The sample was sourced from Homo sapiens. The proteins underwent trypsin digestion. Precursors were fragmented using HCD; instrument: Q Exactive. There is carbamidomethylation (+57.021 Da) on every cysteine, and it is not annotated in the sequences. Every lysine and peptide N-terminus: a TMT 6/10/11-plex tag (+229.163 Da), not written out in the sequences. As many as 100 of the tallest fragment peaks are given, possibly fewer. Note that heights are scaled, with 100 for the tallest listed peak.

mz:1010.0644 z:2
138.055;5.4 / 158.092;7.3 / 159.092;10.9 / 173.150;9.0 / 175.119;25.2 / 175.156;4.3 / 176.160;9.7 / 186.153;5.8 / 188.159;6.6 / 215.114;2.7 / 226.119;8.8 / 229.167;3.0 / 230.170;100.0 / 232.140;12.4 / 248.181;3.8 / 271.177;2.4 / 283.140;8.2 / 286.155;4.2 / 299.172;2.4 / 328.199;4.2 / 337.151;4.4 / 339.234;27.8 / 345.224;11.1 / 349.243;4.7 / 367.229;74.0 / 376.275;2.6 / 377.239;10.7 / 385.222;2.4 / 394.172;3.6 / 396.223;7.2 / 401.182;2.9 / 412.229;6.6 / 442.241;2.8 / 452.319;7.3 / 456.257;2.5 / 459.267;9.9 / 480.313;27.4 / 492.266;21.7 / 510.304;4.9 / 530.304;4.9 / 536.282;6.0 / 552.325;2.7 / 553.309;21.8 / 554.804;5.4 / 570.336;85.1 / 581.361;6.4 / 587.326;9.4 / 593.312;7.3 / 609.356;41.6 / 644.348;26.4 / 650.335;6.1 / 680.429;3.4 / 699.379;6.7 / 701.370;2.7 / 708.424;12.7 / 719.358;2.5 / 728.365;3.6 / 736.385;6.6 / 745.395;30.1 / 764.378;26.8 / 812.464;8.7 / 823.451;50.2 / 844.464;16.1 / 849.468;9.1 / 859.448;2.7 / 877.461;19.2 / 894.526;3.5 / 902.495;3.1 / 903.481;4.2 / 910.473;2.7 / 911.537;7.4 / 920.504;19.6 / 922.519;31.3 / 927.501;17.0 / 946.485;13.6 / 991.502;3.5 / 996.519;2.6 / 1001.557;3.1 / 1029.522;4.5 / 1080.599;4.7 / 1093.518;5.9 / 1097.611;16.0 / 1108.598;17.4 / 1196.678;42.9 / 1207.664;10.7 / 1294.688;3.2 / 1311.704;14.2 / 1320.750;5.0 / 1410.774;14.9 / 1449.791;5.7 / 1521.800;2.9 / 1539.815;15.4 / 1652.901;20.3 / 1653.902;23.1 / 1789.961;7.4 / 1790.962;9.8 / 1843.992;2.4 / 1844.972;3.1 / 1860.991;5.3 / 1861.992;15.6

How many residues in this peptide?
Number of residues: 15.

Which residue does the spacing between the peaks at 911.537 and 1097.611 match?
The gap comes to 186.074. The residue that fits is tryptophan (W), residue mass 186.079.

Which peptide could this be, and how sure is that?
HLEVDVWVIEPQGLR, firm

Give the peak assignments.
158.092 -> y1-NH3, 159.092 -> immonium W, 175.119 -> y1, 226.119 -> internal-PQ, 230.170 -> intact tag, 271.177 -> y2-NH3, 283.140 -> internal-PQG, 286.155 -> internal-VW, 299.172 -> internal-QGL, 328.199 -> y3-NH3, 339.234 -> a1, 345.224 -> y3, 367.229 -> b1, 385.222 -> internal-VWV, 396.223 -> internal-PQGL, 401.182 -> internal-DVW, 452.319 -> a2, 456.257 -> y4-NH3, 480.313 -> b2, 553.309 -> y5-NH3, 554.804 -> b7++, 570.336 -> y5, 581.361 -> a3, 609.356 -> b3, 680.429 -> a4, 699.379 -> y6, 708.424 -> b4, 812.464 -> y7, 823.451 -> b5, 894.526 -> a6, 911.537 -> y8, 922.519 -> b6, 1001.557 -> precursor-NH3++, 1080.599 -> a7, 1097.611 -> y9, 1108.598 -> b7, 1196.678 -> y10, 1207.664 -> b8, 1294.688 -> y11-NH3, 1311.704 -> y11, 1320.750 -> b9, 1410.774 -> y12, 1449.791 -> b10, 1521.800 -> y13-H2O, 1539.815 -> y13, 1652.901 -> y14, 1653.902 -> y14 iso1

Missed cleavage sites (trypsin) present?
Missed cleavages: none.